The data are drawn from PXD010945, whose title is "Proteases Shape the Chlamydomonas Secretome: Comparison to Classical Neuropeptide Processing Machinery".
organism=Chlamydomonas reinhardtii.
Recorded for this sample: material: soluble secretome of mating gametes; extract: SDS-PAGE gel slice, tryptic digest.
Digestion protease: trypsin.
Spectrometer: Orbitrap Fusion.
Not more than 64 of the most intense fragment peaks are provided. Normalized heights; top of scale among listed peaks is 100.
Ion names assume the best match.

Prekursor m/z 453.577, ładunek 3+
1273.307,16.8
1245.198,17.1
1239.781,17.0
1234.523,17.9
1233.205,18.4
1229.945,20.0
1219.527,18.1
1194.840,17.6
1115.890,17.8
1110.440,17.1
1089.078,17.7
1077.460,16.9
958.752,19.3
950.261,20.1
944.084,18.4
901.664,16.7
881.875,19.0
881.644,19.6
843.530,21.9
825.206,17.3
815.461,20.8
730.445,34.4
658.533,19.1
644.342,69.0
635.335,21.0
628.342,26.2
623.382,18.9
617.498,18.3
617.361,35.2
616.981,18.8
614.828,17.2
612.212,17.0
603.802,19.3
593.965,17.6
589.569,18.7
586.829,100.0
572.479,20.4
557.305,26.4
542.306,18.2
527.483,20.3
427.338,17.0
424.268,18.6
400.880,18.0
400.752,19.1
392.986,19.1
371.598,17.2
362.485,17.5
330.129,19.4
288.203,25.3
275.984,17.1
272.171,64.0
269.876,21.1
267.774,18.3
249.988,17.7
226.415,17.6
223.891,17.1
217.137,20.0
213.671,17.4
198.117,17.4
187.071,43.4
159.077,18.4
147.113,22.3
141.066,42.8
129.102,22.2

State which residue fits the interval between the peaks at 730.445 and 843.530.
Delta = 113.085; match: leucine or isoleucine (L/I) (residue mass 113.084).

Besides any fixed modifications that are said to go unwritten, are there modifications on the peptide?
The answer is no.

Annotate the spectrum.
y1-H2O (129.10), y1 (147.11), a2 (159.08), b2 (187.07), internal-AEE (330.13), y9-H2O^2+ (542.31), y10^2+ (586.83), y5 (617.36), y11-H2O^2+ (635.34), y11^2+ (644.34), y6 (730.45), y7 (843.53)

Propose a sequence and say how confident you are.
ADAEELLKENVK, probability 0.99

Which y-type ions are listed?
y1, y5, y6, y7, y10 and y11.

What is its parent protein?
Oxygen-evolving enhancer protein 1, chloroplastic (PSBO, P12853), residues 224 to 235 (shared; other genes: 1).

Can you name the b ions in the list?
b2.

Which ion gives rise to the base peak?
Ion: y10^2+. m/z: 586.829. Corresponds to the last 10 residues (AEELLKENVK), charge 2+.